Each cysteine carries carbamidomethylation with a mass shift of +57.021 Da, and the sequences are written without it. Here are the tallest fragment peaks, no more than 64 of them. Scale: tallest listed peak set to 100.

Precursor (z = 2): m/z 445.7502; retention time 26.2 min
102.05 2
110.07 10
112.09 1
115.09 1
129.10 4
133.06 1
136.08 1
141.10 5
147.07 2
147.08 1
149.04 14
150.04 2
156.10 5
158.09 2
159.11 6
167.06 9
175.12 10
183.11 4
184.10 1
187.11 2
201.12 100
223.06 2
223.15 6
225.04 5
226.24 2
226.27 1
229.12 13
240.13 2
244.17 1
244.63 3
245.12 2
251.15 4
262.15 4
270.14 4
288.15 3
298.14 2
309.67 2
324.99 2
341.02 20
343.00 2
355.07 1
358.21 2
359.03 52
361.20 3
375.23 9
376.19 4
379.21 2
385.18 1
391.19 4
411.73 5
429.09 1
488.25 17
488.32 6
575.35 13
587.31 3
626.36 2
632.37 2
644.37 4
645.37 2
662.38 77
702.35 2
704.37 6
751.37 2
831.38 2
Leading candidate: DISSLLSR
Confidence in the match: 0.99
Not ruled out: none found
Mods: none
Elemental formula: C37H67N11O14
Precursor error: -1.2 ppm
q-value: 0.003
Protein match: Renin receptor (ATP6AP2, O75787)
Location: 192-199
Observed mass: 889.486 Da
Order taken from the database: D1-I2
Ions assigned: 201.12 -> a2; 662.38 -> y6; 575.35 -> y5; 229.12 -> b2; 175.12 -> y1; 375.23 -> y3; 488.32 -> y4; 644.37 -> y6-H2O; 262.15 -> y2; 288.15 -> a3; 358.21 -> y3-NH3; 245.12 -> y2-NH3; 158.09 -> y1-NH3; 298.14 -> b3-H2O; 112.09 -> imm. R-NH3
Another precursor seems to contribute: HIQKEDVPSER/3 at m/z 446.56, with 251.15 -> b2; 379.21 -> b3; 391.19 -> y3; 488.25 -> y4; 587.31 -> y5

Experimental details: Proteolytic enzyme: trypsin. MS/MS acquired on Orbitrap Exploris 480.